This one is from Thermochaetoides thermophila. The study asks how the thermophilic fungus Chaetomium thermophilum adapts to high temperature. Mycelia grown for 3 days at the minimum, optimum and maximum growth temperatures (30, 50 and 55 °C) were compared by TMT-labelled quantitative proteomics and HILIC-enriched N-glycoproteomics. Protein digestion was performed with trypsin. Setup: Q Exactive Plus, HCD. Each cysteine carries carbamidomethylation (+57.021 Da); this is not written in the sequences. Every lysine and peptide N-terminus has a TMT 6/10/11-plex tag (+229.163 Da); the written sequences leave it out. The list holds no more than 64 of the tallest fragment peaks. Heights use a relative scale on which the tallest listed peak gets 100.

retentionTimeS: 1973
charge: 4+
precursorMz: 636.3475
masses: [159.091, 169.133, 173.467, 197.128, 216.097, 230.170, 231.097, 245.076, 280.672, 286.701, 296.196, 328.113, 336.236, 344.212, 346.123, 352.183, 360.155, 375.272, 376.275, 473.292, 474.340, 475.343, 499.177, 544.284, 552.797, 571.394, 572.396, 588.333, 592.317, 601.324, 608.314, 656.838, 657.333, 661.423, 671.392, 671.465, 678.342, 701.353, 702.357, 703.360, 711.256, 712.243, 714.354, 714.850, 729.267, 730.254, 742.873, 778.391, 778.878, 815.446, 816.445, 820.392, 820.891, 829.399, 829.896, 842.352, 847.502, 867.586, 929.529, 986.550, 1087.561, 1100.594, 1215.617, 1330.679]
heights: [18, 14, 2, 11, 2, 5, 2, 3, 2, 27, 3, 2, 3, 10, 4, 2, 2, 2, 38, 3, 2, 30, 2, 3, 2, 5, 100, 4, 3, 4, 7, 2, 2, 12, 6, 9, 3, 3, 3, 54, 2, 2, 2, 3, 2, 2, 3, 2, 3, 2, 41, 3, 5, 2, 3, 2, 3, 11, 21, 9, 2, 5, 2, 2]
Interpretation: NPFDILGNTEDETPVVPVK (prob. 99%)
Mods: only the fixed ones
Formula: C109[13C]8H186N24[15N]2O36
Monoisotopic mass: 2541.3732 Da
Share of listed intensity explained: 75%
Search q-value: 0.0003
Taxon: Chaetomium thermophilum
Stretches of unproven order: P2-F3, T9-E10, D11-T13, P14-V15
Peaks accounted for: {"169.133": "int. PV-CO", "197.128": "int. PV", "216.097": "int. NT", "230.170": "whole tag", "231.097": "int. TE", "245.076": "int. ED", "286.701": "y3++", "296.196": "int. PVV", "328.113": "int. TED-H2O", "336.236": "y4++", "344.212": "b1+", "346.123": "int. TED", "360.155": "int. PFD", "376.275": "y1+", "475.343": "y2+", "572.396": "y3+", "588.333": "b3+", "671.465": "y4+", "703.360": "b4+", "816.445": "b5+", "867.586": "y6+", "929.529": "b6+", "986.550": "b7+", "1100.594": "b8+", "1330.679": "b10+"}